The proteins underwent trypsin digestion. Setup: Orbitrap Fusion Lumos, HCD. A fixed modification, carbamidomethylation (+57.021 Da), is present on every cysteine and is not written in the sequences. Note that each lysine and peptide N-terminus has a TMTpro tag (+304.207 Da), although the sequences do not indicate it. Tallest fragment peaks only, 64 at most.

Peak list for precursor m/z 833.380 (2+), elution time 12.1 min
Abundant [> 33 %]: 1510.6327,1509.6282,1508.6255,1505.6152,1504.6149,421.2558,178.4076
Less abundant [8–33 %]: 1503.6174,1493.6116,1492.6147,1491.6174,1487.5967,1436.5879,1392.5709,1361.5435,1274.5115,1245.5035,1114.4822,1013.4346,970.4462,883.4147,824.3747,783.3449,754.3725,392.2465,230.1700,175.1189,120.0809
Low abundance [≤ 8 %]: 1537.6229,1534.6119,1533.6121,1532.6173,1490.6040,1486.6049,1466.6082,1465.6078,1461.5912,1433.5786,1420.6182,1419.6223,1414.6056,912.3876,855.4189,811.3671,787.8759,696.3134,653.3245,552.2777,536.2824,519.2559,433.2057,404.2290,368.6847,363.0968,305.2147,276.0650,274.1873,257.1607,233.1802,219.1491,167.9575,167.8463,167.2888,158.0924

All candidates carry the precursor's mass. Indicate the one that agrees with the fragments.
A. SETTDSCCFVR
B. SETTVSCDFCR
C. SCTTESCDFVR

C fits best. Matching b and y ions: 8 for A, 4 for B and 18 for C.

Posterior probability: 99%
Ion assignments: imm. F (120.0809), y1-17 (158.0924), y1 (175.1189), y2-17 (257.1607), y2 (274.1873), cleaved tag (305.2147), int. SCD (363.0968), b1 (392.2465), y3-17 (404.2290), y3 (421.2558), y4-17 (519.2559), y4 (536.2824), b2 (552.2777), b3 (653.3245), y5 (696.3134), b4 (754.3725), y6 (783.3449), precursor-18^2 (824.3747), a5 (855.4189), b5 (883.4147), y7 (912.3876), b6 (970.4462), y8 (1013.4346), y9 (1114.4822), b8 (1245.5035), y10 (1274.5115), b9 (1392.5709)